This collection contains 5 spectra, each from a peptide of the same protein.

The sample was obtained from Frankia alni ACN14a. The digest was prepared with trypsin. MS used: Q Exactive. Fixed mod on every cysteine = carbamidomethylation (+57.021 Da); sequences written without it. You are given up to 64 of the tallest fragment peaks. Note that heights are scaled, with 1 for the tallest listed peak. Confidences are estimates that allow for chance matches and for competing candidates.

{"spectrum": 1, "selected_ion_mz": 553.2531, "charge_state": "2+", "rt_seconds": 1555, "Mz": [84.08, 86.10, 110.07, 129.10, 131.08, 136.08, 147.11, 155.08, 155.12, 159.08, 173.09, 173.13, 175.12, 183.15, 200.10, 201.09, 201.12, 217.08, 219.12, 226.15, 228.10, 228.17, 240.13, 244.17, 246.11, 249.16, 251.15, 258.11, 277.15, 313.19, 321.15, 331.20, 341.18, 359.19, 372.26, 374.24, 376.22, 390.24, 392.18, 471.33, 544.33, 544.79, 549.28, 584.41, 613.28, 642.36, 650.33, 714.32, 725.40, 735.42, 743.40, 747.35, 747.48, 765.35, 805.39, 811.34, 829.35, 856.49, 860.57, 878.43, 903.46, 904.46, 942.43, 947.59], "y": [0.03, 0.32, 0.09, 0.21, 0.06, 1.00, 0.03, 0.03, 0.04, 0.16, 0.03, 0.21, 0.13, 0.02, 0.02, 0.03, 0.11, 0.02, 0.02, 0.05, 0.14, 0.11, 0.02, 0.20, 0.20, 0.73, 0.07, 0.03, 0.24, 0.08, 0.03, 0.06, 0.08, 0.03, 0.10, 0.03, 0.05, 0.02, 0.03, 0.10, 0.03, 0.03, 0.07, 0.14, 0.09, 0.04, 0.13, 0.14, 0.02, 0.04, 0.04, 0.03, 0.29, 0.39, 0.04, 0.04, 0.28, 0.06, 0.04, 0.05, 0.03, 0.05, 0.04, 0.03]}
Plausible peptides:
* YLDTGAM(ox)YR [0.99]
What each peak is:
86.10,imm L/I
136.08,imm Y
175.12,y1
217.08,int DT
249.16,a2
277.15,b2
321.15,y2-NH3
392.18,b3
549.28,y5-CH4SO
613.28,y5
650.33,y6-CH4SO
714.32,y6
765.35,y7-CH4SO
811.34,y7-H2O
829.35,y7
878.43,y8-CH4SO
942.43,y8
Probably mixed in: TGSIYIVKPK (2+), giving y1 147.11, b2 159.08, y2 244.17, b3 246.11, b4 359.19, y3 372.26, y4 471.33, y5 584.41, y6 747.48, y8 947.59

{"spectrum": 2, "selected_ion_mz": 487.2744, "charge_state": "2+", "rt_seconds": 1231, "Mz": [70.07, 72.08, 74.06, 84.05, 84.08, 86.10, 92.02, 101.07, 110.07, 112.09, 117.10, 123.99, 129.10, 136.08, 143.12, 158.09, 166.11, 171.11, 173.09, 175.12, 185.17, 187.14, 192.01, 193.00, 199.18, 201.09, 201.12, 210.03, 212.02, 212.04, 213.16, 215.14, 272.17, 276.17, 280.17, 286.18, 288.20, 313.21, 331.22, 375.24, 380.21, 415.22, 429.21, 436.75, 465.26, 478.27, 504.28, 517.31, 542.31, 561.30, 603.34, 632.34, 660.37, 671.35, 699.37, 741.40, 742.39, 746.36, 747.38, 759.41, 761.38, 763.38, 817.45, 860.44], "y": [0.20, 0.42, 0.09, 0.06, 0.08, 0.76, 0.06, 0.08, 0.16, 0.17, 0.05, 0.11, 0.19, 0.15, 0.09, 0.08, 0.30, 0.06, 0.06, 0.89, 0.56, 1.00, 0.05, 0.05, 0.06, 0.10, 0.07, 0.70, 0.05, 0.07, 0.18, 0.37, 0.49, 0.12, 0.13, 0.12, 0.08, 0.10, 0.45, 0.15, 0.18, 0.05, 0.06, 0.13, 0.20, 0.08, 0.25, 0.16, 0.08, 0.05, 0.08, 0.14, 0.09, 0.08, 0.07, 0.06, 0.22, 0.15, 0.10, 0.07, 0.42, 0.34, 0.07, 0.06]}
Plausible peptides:
* TLAELDRR [0.99]
What each peak is:
74.06,a1
84.05,imm E-H2O
86.10,imm L/I
112.09,imm R-NH3
158.09,y1-NH3
175.12,y1
187.14,a2
215.14,b2
280.17,y4^2+
286.18,b3
313.21,y2-H2O
331.22,y2
380.21,y6^2+
415.22,b4
436.75,y7^2+
478.27,prec-H2O^2+
542.31,y4-NH3
671.35,y5-NH3
741.40,y6-H2O
742.39,y6-NH3
759.41,y6
Probably mixed in: IVEDTAVAR (2+), giving b2 213.16, y5 517.31, y6 632.34, y7 761.38, y8 860.44

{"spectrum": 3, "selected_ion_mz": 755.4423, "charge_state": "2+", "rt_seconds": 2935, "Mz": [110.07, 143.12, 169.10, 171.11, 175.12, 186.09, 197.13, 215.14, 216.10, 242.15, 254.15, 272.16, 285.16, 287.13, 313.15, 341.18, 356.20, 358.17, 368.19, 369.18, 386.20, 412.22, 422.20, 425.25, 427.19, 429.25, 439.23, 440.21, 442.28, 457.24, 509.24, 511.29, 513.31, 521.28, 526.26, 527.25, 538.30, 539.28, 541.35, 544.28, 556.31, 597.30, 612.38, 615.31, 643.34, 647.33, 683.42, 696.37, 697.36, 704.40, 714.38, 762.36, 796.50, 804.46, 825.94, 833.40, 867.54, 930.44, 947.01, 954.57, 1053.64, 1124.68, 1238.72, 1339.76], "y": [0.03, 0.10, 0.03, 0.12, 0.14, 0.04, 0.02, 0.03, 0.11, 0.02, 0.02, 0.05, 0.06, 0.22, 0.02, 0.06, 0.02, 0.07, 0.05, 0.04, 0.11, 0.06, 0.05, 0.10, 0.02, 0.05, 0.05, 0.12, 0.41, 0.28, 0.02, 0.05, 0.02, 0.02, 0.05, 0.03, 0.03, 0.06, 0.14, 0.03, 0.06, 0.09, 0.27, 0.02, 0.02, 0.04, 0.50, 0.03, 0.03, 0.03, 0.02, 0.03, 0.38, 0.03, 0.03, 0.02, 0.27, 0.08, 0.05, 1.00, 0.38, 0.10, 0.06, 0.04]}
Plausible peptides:
* AVTNAVSAIAAVPAVR [0.99]
What each peak is:
143.12,a2
169.10,int PA
171.11,b2
175.12,y1
186.09,int NA
197.13,int VP
216.10,int TN
242.15,int AAV
254.15,b3-H2O
272.16,b3
285.16,int NAV
287.13,int TNA
368.19,b4-H2O
369.18,b4-NH3
386.20,b4
425.25,y4-NH3
429.25,a5
439.23,b5-H2O
440.21,b5-NH3
442.28,y4
457.24,b5
538.30,b6-H2O
539.28,b6-NH3
541.35,y5
556.31,b6
612.38,y6
643.34,b7
683.42,y7
696.37,b8-H2O
714.38,b8
796.50,y8
867.54,y9
954.57,y10
1053.64,y11
1124.68,y12
1238.72,y13
1339.76,y14

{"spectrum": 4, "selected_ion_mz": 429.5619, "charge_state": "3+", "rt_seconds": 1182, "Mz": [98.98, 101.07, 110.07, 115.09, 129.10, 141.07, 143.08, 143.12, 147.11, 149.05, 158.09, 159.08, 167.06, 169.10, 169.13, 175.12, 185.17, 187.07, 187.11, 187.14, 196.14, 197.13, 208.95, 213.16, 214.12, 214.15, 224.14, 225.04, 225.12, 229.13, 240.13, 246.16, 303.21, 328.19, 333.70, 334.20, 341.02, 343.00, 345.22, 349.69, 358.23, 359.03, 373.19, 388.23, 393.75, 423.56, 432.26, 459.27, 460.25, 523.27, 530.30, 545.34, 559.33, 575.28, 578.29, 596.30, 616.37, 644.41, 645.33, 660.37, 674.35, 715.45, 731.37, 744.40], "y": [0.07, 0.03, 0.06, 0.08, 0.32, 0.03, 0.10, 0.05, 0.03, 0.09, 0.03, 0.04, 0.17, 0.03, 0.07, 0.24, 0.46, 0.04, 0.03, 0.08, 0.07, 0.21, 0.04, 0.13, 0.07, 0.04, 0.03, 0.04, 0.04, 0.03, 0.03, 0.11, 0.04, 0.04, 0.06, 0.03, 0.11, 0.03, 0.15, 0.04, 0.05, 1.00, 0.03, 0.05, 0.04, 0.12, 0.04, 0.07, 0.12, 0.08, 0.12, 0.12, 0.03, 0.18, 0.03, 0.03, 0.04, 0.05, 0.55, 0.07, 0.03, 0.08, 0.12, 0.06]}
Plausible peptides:
* QLGEKGVDDVAR [0.99]
What each peak is:
101.07,a1
158.09,y1-NH3
175.12,y1
214.15,a2
224.14,b2-H2O
225.12,b2-NH3
229.13,y2-NH3
246.16,y2
345.22,y3
423.56,prec-H2O^3+
460.25,y4
523.27,y10^2+
575.28,y5
596.30,b6-NH3
674.35,y6
731.37,y7
Probably mixed in: LVDAAAAAR (2+), giving b2 213.16, b3 328.19, y4 388.23, y5 459.27, y6 530.30, y7 645.33, y8 744.40

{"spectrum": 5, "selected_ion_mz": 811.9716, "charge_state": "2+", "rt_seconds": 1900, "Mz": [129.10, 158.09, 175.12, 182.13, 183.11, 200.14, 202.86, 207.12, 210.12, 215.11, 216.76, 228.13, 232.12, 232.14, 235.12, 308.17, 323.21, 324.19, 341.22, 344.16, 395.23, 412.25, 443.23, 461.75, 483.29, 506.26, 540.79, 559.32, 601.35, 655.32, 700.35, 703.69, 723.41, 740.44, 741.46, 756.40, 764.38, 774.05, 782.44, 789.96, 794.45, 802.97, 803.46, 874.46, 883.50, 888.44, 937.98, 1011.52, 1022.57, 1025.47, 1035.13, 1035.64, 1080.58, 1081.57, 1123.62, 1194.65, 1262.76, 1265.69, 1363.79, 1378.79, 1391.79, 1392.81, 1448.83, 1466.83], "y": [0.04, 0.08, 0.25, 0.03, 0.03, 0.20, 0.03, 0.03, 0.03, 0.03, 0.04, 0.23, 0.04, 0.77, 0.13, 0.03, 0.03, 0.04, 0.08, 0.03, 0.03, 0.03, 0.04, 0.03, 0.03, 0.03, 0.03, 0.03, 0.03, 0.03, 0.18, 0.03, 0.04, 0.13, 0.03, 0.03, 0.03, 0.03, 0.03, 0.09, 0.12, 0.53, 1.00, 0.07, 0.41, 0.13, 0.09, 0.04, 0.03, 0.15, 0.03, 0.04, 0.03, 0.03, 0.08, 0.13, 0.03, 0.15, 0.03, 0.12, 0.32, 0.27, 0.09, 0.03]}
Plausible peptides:
* QVIAATRPGGIVVEGR [0.99]
What each peak is:
158.09,y1-NH3
175.12,y1
200.14,a2
210.12,b2-H2O
215.11,y2-NH3
228.13,b2
232.14,y2
323.21,b3-H2O
324.19,b3-NH3
341.22,b3
344.16,y3-NH3
395.23,b4-NH3
412.25,b4
483.29,b5
559.32,y5
723.41,b7-NH3
740.44,b7
802.97,prec-H2O^2+
803.46,prec-NH3^2+
883.50,y9
1022.57,y10-NH3
1123.62,y11-NH3
1194.65,y12-NH3
1262.76,b13
1265.69,y13-NH3
1378.79,y14-NH3
1391.79,b14
1448.83,b15

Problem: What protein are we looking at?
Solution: Cytidylate kinase (cmk, Q0RNI6).

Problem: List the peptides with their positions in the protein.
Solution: YLDTGAMYR (52-60), AVTNAVSAIAAVPAVR (114-129), QVIAATRPGGIVVEGR (138-153), QLGEKGVDDVAR (183-194), TLAELDRR (195-202).

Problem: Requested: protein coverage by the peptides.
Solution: 61 of 249 residues covered (24%).